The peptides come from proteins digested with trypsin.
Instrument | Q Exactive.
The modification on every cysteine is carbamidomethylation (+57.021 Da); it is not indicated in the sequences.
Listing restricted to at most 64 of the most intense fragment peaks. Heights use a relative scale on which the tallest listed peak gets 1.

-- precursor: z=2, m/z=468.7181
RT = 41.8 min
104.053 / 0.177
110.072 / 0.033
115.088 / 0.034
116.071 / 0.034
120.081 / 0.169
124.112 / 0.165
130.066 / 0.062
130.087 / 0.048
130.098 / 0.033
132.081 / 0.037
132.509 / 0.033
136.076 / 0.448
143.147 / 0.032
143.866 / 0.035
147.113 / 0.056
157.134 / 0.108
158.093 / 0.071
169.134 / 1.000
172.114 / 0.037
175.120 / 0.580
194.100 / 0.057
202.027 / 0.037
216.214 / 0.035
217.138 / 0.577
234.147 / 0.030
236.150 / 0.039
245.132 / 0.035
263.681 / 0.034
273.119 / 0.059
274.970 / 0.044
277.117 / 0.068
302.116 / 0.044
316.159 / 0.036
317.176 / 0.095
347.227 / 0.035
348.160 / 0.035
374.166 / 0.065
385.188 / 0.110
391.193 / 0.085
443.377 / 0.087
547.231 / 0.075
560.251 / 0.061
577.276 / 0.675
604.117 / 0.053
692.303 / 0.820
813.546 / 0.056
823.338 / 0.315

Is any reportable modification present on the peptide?
No, there is none to report.

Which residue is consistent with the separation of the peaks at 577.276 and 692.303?
The gap amounts to 115.027; the matching residue is aspartate (D) at residue mass 115.027.

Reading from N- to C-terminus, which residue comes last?
R = arginine.

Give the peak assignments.
m/z 175.12: y1
m/z 391.19: y3
m/z 577.28: y4
m/z 692.30: y5
m/z 823.34: y6
m/z 245.13: b2
m/z 158.09: y1-17
m/z 273.12: y2-17
m/z 374.17: y3-17
m/z 560.25: y4-17
m/z 217.14: a2
m/z 302.12: int. DW
m/z 104.05: imm(M)

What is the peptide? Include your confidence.
IMDWTDR
How sure: 0.99

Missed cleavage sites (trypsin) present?
Zero missed sites.